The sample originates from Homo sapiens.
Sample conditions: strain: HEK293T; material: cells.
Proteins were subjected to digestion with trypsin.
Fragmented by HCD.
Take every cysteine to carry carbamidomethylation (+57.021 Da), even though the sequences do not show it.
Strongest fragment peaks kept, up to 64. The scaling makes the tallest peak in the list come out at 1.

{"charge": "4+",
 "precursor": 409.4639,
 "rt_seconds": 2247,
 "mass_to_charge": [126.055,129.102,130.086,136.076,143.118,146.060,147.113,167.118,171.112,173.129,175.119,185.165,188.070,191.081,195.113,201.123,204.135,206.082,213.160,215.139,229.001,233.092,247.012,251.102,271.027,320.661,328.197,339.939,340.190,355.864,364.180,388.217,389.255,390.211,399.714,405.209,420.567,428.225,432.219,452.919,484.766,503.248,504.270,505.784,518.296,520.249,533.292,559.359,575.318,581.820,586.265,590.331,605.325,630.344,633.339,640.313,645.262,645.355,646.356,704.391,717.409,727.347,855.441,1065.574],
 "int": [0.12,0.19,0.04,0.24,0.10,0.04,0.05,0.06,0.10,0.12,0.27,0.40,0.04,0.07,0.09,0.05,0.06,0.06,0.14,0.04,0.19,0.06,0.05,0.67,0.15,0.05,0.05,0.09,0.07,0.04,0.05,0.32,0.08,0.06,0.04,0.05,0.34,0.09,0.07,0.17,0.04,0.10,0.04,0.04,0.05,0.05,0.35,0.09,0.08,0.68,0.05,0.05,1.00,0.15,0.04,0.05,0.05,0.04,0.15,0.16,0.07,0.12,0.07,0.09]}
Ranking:
1. DYPPPPLKSHAQER [0.99]
PTMs: none; Formula: C73H111N21O22; Theoretical neutral mass: 1633.8213 Da; Precursor error: +3.2 ppm; Explained intensity: 49%; Cleavages seen: 10 of 13; Order not fixed by the main ion series: D1-Y2, H10-A11, Q12-E13
Peak labels: {"Y immonium": 136.076, "internal-PP-CO": 167.118, "y1": 175.119, "internal-PP": 195.113, "a2": 251.102, "y5++": 320.661, "y12++++": 339.939, "y12++++ M+1": 340.190, "y9+++": 355.864, "y6++": 364.180, "y10+++": 388.217, "prec-NH3++++": 405.209, "y11+++": 420.567, "y7++": 428.225, "y3": 432.219, "y12+++": 452.919, "y8++": 484.766, "y9++": 533.292, "y10++": 581.820, "y11++": 630.344, "y5": 640.313, "y6": 727.347, "y7": 855.441, "y9": 1065.574}